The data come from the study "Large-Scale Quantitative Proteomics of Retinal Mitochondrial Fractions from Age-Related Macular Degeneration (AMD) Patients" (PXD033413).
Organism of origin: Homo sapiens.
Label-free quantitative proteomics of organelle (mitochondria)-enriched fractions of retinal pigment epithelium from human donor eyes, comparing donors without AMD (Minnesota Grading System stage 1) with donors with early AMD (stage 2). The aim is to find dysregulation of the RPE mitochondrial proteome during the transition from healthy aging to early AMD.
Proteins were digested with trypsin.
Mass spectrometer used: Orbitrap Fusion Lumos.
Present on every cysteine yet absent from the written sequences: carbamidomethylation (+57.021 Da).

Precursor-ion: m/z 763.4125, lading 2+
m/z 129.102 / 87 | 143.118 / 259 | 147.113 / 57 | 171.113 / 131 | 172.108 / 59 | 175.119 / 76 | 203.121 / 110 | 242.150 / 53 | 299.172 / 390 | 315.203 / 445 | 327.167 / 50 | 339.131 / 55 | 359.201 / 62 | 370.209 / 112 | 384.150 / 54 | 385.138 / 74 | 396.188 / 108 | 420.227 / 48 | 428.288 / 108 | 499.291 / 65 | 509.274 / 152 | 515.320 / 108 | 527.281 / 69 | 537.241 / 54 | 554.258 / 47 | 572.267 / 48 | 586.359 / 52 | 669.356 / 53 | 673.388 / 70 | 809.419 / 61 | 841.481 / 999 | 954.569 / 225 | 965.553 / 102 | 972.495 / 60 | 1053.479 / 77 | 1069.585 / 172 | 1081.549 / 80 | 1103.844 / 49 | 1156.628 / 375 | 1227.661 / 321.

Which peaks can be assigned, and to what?
147.113 → y1 +K
315.203 → y3 +PA
428.288 → y4 +L
515.320 → y5 +S
586.359 → y6 +A
673.388 → y7 +S
841.481 → y9 +PA
954.569 → y10 +L
1069.585 → y11 +D
1156.628 → y12 +S
1227.661 → y13 +A
171.113 → b2 +GL
299.172 → b3 +Q
370.209 → b4 +A
572.267 → b6 +SD
129.102 → y1-H2O
669.356 → y14-H2O(2+)
554.258 → b6-H2O
143.118 → a2
242.150 → int. LQ
327.167 → int. PASA
527.281 → int. PASASL

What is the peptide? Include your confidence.
GLQASDLPASASLPAK (very high, 99%)

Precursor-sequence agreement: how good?
From the calculated m/z, 763.4147, an error of -2.8 ppm follows.

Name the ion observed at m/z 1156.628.
The identity of the m/z 1156.628 peak is y12: the last 12 residues (SDLPASASLPAK), charge 1+.